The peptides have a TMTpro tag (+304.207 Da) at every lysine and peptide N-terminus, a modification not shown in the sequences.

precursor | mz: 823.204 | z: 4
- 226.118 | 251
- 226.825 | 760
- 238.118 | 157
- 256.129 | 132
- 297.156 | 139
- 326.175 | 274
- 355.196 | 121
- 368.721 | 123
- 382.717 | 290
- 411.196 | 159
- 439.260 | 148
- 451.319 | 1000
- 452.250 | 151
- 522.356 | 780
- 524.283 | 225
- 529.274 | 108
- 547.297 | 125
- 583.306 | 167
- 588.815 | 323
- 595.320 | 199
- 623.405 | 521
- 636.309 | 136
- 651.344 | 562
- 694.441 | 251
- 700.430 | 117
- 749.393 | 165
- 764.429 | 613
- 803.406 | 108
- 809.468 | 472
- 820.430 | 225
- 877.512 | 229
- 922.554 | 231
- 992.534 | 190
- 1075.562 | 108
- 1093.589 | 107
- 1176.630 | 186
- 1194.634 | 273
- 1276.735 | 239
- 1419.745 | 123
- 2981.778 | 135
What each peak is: 451.319 -> y1 | 522.356 -> y2 | 623.405 -> y3 | 694.441 -> y4 | 809.468 -> y5 | 922.554 -> y6 | 1276.735 -> y10 | 452.250 -> b1 | 651.344 -> b3 | 764.429 -> b4 | 877.512 -> b5 | 992.534 -> b6 | 1093.589 -> b7 | 1194.634 -> b8 | 1419.745 -> b10 | 700.430 -> b4-CH4SO | 1176.630 -> b8-H2O | 226.118 -> int. PQ | 238.118 -> int. APS-H2O | 256.129 -> int. APS | 297.156 -> int. QPA | 355.196 -> int. PSAV | 411.196 -> int. PAQN | 524.283 -> int. PAQNI | 583.306 -> int. PSAVID | 595.320 -> int. PAQNIA | 636.309 -> int. PQPAQN
Rank 1: M(ox)AQILDTTPQPAQNIAPSAVIDATAK
Estimated probability: 99%
Next best: none
PTMs: oxidation on M1; Molecular formula: C131[13C]14H243N33[15N]4O46S; Calculated mass: 3288.7885 Da; Observed mass: 3288.787 Da; Stretches of unproven order: A2-Q3, P9-Q10, P11-A16, P17-V20

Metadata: Peptides were generated by digestion with trypsin. Instrument | Orbitrap Fusion Lumos.